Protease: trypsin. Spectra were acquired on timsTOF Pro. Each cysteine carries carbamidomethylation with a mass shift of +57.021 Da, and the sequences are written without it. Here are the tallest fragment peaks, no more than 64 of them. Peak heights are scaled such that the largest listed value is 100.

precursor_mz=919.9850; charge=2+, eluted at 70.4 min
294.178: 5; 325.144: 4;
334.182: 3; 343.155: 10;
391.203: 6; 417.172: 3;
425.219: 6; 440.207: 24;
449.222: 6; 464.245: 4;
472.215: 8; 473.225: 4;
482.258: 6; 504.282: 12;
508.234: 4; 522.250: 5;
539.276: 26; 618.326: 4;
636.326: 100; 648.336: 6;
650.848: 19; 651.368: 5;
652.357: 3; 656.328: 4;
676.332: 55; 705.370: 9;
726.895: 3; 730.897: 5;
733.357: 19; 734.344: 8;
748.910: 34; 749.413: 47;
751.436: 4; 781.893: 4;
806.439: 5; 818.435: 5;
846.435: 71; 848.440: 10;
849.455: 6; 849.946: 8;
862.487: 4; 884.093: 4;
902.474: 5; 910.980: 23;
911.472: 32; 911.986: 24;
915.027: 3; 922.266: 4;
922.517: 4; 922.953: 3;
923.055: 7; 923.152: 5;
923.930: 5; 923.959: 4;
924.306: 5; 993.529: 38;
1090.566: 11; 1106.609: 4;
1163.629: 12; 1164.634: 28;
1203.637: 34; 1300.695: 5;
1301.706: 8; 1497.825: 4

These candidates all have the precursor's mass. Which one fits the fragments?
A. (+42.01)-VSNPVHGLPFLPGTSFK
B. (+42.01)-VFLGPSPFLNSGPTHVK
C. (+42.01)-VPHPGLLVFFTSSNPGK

A, namely (+42.01)-VSNPVHGLPFLPGTSFK. Matched b and y ions per candidate: 19 for A, 1 for B and 2 for C.

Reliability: 0.99
Peaks accounted for: y2 294.178 | b3-H2O 325.144 | internal PVH 334.182 | b3 343.155 | internal PVHG 391.203 | b4 440.207 | y4-H2O 464.245 | y4 482.258 | b5-NH3 522.250 | b5 539.276 | y6-H2O 618.326 | y6 636.326 | a6 648.336 | b12^2 650.848 | b6 676.332 | b7 733.357 | y14^2 748.910 | y7 749.413 | b8 846.435 | y16^2 849.455 | p-H2O^2 910.980 | p-NH3^2 911.472 | y9 993.529 | b10 1090.566 | y10 1106.609 | y11 1163.629 | b11 1203.637 | b12 1300.695